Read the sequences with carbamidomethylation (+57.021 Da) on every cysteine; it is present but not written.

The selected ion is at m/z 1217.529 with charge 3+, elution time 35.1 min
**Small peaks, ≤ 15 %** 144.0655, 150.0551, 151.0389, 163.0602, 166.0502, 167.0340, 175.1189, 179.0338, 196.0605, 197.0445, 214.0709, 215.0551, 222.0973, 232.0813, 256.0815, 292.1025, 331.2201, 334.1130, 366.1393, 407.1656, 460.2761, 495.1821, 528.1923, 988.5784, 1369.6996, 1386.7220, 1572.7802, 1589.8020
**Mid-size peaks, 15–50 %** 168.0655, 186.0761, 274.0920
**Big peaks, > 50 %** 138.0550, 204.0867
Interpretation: not identified

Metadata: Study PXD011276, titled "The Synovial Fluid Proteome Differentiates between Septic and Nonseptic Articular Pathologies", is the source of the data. Material from Equus caballus was analysed. Sample conditions: material: synovial fluid; health: healthy; collection: post mortem, abattoir; extract: ProteoMiner low-abundance protein enrichment, on-bead tryptic digest. Digestion was done with trypsin. Note that the instrument was Q Exactive.